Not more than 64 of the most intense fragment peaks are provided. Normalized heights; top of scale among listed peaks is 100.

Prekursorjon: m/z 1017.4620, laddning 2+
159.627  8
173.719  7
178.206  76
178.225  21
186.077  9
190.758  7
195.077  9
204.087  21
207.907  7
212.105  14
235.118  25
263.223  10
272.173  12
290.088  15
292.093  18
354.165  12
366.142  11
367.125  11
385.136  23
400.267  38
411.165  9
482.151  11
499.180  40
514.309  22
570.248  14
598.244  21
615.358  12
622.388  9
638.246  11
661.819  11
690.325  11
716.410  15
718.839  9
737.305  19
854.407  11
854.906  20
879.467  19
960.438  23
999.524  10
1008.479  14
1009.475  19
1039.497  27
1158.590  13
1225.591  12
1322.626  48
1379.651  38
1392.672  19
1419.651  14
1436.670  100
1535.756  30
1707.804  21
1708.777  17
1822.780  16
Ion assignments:
195.077 b2-NH3
212.105 b2
366.142 b4-H2O
367.125 b4-NH3
385.136 internal-PDGD
400.267 y3
482.151 b5-NH3
499.180 b5
514.309 y4
570.248 a6
598.244 b6
615.358 y5
638.246 b7-NH3
661.819 y10^2
690.325 y11^2
716.410 y6
718.839 y12^2
854.407 y15^2
854.906 y15^2 M+1
879.467 y7
960.438 y17^2
1039.497 y8
1225.591 y9
1322.626 y10
1379.651 y11
1419.651 y12-NH3
1436.670 y12
1535.756 y13
1707.804 y15
First choice: NPDGDVGGPWC[Carbamidomethyl]YTTNPRK
Certainty: 99%
Competing matches: none in contention
Modifications: carbamidomethylation on C11; Elemental formula: C87H128N26O29S; Calculated mass: 2032.9061 Da; Error: +1.6 ppm; Matched intensity: 62%; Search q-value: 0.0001; From protein: Plasminogen (PLG, P12545); Taxon: Macaca mulatta; Observed mass: 2032.909 Da; Order not shown by the fragments: G4-D5, P16-K18

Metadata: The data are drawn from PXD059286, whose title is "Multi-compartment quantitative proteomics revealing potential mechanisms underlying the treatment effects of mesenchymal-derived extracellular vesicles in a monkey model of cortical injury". The sample derives from Macaca mulatta. The protease here was trypsin. The instrument was Orbitrap Fusion Lumos, and the fragmentation method was HCD.